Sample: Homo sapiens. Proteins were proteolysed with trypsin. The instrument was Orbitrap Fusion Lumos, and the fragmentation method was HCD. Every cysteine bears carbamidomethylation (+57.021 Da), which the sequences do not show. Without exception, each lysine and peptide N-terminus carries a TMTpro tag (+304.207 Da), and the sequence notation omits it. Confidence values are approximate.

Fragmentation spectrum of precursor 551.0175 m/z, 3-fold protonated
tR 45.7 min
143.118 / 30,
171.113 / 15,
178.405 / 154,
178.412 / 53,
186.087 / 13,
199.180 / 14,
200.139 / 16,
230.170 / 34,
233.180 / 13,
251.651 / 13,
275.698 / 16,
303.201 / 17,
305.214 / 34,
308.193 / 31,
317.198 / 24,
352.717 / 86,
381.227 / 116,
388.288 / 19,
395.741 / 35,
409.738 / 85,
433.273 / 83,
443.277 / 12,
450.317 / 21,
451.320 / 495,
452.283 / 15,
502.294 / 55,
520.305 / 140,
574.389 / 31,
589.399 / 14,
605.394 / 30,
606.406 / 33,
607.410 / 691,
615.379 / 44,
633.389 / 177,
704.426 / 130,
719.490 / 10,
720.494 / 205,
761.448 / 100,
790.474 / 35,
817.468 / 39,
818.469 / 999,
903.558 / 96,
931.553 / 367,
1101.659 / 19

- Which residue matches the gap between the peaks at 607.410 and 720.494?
  The separation is 113.084, consistent with leucine or isoleucine (L/I) at residue mass 113.084.

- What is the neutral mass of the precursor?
  With 1.00728 as the proton mass, (m/z − 1.00728) × 3 = 1650.031 Da.

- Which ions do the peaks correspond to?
  451.320 [y1 +K] | 275.698 [y2²⁺ +V] | 607.410 [y3 +G] | 720.494 [y4 +I] | 433.273 [b1 +Q] | 520.305 [b2 +S] | 633.389 [b3 +L] | 704.426 [b4 +A] | 761.448 [b5 +G] | 818.469 [b6 +G] | 931.553 [b7 +I] | 1101.659 [b9 +IG] | 589.399 [y3-H2O] | 502.294 [b2-H2O] | 615.379 [b3-H2O] | 605.394 [a3] | 790.474 [a6] | 903.558 [a7] | 143.118 [int GI-CO] | 171.113 [int GI] | 186.087 [int AGG] | 305.214 [intact tag]

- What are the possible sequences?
  QSLAGGIIGVK (prob. 99%)

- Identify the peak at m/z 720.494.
  m/z 720.494 = y4; the last 4 residues (IGVK), charge 1+.

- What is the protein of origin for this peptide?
  Heterogeneous nuclear ribonucleoprotein K (HNRNPK, P61978), residues 153 to 163.

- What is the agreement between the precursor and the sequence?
  The theoretical m/z is 551.0181, which gives an error of -1.1 ppm.

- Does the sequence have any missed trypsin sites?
  No.